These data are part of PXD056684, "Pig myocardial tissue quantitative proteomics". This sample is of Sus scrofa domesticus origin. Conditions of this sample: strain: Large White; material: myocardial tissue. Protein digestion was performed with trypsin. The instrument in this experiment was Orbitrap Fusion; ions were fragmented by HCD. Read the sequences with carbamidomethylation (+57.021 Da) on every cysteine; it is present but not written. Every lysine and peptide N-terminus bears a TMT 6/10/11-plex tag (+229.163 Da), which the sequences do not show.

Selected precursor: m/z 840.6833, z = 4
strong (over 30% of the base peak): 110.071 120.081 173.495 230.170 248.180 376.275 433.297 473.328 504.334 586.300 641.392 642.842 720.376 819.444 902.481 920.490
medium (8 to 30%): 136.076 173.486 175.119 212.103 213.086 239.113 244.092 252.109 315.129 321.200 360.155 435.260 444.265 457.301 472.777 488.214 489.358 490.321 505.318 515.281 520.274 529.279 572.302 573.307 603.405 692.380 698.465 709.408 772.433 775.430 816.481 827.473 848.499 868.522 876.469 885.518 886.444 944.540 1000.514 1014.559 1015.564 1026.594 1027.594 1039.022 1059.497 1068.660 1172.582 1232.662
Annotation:
376.275,y(1) +K
433.297,y(2) +G
504.334,y(3) +A
641.392,y(4) +H
321.200,y(4)^2+
772.433,y(5) +M
885.518,y(6) +L
1014.559,y(7) +E
1232.662,y(9) +AF
444.265,b(2) +VD
573.307,b(3) +E
720.376,b(4) +F
819.444,b(5) +V
920.490,b(6) +T
529.279,b(7)^2+ +H
586.300,b(8)^2+ +N
642.842,b(9)^2+ +L
886.444,b(13)^2+
902.481,b(6)-H2O
520.274,b(7)-H2O^2+
692.380,a(4)
239.113,internal TH
244.092,internal DQ
252.109,internal HN
315.129,internal NEA
360.155,internal PFD
488.214,internal PFDQ
110.071,H immonium
120.081,F immonium
230.170,cleaved tag
1015.564,y(7) isotope
Interpretation: VDEFVTHNLPFDQINEAFELMHAGK - secure
Elemental formula: C147[13C]8H233N35[15N]2O44S
Monoisotopic mass: 3358.7062 Da
Intensity explained: 63%
Backbone bonds with an ion: 17 of 24
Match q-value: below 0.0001
Residues the ladder does not order: V1-D2, P10-Q13, I14-E16, A17-F18